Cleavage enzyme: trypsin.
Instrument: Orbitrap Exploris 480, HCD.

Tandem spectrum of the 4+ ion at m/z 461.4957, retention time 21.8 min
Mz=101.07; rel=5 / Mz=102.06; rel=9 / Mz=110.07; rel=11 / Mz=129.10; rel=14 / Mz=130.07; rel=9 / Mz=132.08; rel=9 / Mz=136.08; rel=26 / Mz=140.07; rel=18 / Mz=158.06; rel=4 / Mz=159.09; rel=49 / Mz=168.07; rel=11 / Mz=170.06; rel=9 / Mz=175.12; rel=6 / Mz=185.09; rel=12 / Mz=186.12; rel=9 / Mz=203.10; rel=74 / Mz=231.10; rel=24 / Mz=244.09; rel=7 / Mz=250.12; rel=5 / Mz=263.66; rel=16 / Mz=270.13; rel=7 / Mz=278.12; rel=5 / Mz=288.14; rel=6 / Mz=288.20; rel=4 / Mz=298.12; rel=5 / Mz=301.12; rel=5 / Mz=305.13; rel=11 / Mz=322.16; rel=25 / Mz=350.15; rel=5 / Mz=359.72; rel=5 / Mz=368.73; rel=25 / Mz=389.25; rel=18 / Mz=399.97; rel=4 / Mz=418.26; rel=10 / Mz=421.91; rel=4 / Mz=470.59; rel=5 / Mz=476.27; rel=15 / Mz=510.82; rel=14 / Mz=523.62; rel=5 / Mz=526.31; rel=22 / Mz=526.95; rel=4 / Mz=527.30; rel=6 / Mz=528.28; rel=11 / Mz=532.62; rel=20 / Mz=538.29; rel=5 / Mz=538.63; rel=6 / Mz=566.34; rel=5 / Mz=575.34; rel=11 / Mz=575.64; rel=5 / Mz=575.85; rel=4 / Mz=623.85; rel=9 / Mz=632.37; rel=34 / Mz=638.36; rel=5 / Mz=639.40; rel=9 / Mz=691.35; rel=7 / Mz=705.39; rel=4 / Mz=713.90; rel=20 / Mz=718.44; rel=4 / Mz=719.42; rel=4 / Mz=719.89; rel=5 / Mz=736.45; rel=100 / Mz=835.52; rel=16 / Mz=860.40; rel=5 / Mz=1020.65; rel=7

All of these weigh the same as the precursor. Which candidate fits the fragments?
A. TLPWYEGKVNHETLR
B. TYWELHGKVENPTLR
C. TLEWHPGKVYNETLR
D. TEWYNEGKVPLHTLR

Best fit: D

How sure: 0.99
Explained peaks: 102.06 [imm(E)] | 110.07 [imm(H)] | 136.08 [imm(Y)] | 159.09 [imm(W)] | 175.12 [y1] | 186.12 [y3-H2O++] | 203.10 [a2] | 231.10 [b2] | 244.09 [internal NE] | 263.66 [y4++] | 278.12 [internal YN] | 288.20 [y2] | 301.12 [internal NEG] | 322.16 [internal WY-CO] | 350.15 [internal WY] | 359.72 [y6-H2O++] | 368.73 [y6++] | 389.25 [y3] | 418.26 [y7++] | 421.91 [y11+++] | 476.27 [y12+++] | 510.82 [y9++] | 526.31 [y4] | 538.29 [y13+++] | 538.63 [y13+++ isotope] | 566.34 [y10-H2O++] | 575.34 [y10++] | 623.85 [y11-NH3++] | 632.37 [y11++] | 639.40 [y5] | 705.39 [y12-NH3++] | 713.90 [y12++] | 718.44 [y6-H2O] | 719.42 [y6-NH3] | 736.45 [y6] | 835.52 [y7] | 1020.65 [y9]